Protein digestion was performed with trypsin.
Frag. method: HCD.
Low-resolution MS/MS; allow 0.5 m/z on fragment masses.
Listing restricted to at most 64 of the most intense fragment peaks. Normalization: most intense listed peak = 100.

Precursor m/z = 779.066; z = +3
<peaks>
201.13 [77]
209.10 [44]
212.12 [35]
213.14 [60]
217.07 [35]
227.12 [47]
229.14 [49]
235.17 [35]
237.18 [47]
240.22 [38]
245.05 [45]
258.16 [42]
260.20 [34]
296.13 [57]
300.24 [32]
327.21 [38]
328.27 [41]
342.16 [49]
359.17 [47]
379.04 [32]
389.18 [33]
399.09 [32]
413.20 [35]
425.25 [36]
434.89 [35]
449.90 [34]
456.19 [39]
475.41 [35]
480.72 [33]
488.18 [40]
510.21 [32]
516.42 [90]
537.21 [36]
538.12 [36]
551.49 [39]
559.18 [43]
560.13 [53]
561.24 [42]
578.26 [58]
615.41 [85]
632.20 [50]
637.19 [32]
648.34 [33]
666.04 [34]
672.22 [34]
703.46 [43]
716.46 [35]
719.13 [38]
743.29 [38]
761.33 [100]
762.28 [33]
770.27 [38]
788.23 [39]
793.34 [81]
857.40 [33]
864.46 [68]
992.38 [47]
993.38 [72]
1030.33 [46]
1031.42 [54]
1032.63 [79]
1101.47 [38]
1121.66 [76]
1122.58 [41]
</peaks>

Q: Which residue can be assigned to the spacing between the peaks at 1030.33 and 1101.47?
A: Taking the difference yields 71.14, in agreement with alanine (A), residue mass 71.04.

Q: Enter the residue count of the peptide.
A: The peptide is 23 residues long.

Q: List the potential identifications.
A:
1. LSLGFGGHM[+15.9949]NAIEGAASFAEVLK	99%

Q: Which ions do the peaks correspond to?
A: 201.13 b2, 260.20 y2, 359.17 y3, 488.18 y4, 551.49 b11++, 559.18 y5, 632.20 b7, 672.22 b13++, 793.34 y7, 864.46 y8, 992.38 y10, 1030.33 b10, 1101.47 b11, 1121.66 y11, 1122.58 y11 isotope

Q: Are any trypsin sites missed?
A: Zero.

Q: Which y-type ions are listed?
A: y2, y3, y4, y5, y7, y8, y10 and y11.